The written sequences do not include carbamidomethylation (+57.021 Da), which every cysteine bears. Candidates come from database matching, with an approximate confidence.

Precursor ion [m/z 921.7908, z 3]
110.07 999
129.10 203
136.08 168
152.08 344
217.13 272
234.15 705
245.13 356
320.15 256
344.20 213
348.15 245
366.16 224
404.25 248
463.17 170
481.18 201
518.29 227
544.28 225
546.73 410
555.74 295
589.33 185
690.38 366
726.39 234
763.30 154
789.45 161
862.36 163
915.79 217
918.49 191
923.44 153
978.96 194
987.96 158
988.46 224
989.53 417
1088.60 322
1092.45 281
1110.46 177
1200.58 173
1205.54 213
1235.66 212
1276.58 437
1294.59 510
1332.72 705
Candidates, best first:
  [Acetyl]-HWDHYVETIAHPFVAEVTANGISK: 80%
  anything else: 20%
Assignments: 110.07 (imm(H)), 129.10 (y1-H2O), 136.08 (imm(Y)), 152.08 (a1), 217.13 (int. PF-CO), 234.15 (y2), 245.13 (int. PF), 344.20 (int. PFV), 348.15 (b2-H2O), 366.16 (b2), 404.25 (y4), 463.17 (b3-H2O), 481.18 (b3), 518.29 (y5), 544.28 (int. PFVAE), 546.73 (b8-H2O²⁺), 555.74 (b8²⁺), 589.33 (y6), 690.38 (y7), 726.39 (y14-H2O²⁺), 763.30 (b5-H2O), 789.45 (y8), 862.36 (b6-H2O), 915.79 (precursor-H2O³⁺), 918.49 (y9), 923.44 (b15²⁺), 978.96 (b16-H2O²⁺), 987.96 (b16²⁺), 988.46 (b16²⁺ 13C), 989.53 (y10), 1088.60 (y11), 1092.45 (b8-H2O), 1110.46 (b8), 1205.54 (b9-H2O), 1235.66 (y12), 1276.58 (b10-H2O), 1294.59 (b10), 1332.72 (y13)

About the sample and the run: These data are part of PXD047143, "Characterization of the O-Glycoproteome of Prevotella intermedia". Source organism: Prevotella intermedia ATCC 25611 = DSM 20706. Conditions of this sample: strain: ATCC 25611. Enzymatic digestion was performed using trypsin. Acquired on Orbitrap Fusion Lumos.